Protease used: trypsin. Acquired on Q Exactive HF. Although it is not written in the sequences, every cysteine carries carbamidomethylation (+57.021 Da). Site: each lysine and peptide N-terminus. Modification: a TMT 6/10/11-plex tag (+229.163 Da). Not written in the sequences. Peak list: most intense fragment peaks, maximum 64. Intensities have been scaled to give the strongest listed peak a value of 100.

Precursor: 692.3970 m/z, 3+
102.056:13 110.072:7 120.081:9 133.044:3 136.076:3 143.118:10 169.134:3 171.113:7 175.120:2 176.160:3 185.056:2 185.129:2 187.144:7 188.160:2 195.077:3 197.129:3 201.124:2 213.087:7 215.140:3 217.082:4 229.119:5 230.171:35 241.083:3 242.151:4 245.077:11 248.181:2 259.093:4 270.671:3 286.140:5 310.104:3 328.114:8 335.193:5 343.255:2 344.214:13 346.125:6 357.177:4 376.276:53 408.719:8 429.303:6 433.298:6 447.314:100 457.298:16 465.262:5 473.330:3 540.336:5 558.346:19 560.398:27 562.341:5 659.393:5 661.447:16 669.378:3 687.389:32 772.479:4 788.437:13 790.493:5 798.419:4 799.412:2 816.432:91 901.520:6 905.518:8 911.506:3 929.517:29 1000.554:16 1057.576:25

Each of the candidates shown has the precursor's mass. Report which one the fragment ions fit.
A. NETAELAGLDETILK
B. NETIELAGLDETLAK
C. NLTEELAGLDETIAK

(C)

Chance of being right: 99%
Matched peaks:
y(1)	376.28
y(2)	447.31
y(3)	560.40
y(4)	661.45
y(5)	790.49
y(6)	905.52
b(1)	344.21
b(2)	457.30
b(3)	558.35
b(4)	687.39
b(5)	816.43
b(6)	929.52
b(7)	1000.55
b(8)	1057.58
y(5)-H2O	772.48
b(3)-H2O	540.34
b(4)-H2O	669.38
b(5)-H2O	798.42
b(5)-NH3	799.41
b(6)-H2O	911.51
a(2)	429.30
a(4)	659.39
a(5)	788.44
a(6)	901.52
int(GL-CO)	143.12
int(GL)	171.11
int(LA)	185.13
int(LT-CO)	187.14
int(LT-H2O)	197.13
int(LD-CO)	201.12
int(LT)	215.14
int(DE-CO)	217.08
int(LD)	229.12
int(EE-H2O)	241.08
int(LAG)	242.15
int(DE)	245.08
int(EE)	259.09
int(GLD)	286.14
int(DET-H2O)	328.11
int(DET)	346.13
int(AGLD)	357.18
imm. E	102.06
tag ion	230.17